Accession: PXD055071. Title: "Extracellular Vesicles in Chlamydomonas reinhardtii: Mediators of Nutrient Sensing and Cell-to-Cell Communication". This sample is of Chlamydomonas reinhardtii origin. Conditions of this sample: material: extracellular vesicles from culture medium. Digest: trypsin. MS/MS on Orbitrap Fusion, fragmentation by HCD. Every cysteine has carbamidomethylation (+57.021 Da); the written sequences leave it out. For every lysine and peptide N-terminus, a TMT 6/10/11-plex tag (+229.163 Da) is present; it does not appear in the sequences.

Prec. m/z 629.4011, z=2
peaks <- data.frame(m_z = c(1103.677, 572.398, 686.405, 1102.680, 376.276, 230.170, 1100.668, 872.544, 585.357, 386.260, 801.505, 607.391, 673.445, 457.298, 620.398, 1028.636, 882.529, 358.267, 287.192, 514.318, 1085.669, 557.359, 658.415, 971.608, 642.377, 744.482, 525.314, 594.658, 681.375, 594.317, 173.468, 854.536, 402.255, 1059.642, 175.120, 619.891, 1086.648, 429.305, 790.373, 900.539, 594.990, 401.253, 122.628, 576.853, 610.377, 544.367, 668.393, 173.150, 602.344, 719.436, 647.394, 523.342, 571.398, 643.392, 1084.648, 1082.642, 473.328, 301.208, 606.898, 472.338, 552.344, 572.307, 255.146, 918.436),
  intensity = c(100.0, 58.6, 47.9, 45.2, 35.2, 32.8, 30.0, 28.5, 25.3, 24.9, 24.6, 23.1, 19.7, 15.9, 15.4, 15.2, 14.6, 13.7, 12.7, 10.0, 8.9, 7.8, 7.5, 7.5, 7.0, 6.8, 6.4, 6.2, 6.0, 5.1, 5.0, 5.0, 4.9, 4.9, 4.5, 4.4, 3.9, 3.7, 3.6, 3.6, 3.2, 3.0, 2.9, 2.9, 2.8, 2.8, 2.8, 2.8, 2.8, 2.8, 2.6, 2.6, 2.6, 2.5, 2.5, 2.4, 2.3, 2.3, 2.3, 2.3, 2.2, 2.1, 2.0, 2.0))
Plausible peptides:
1. GVAGATPVK 0.99
Elemental formula: C51[13C]8H102N12[15N]2O15
Calculated monoisotopic mass: 1256.7858 Da
Mass error: +1.5 ppm
Protein: Uncharacterized protein (CHLRE_09g396438v5, A0A2K3DEL6)
Protein positions: 1748-1756
Species: Chlamydomonas reinhardtii
Residues the ladder does not order: P7-V8
Fragment assignments: [(572.398, "y3+"), (686.405, "b6+"), (376.276, "y1+"), (230.170, "cleaved tag"), (872.544, "y7+"), (585.357, "b5+"), (386.260, "b2+"), (801.505, "y6+"), (673.445, "y4+"), (457.298, "b3+"), (620.398, "parent-H2O++"), (882.529, "b8+"), (358.267, "a2+"), (287.192, "b1+"), (514.318, "b4+"), (557.359, "a5+"), (971.608, "y8+"), (744.482, "y5+"), (854.536, "y7-H2O+"), (429.305, "a3+"), (401.253, "y6++"), (668.393, "b6-H2O+")]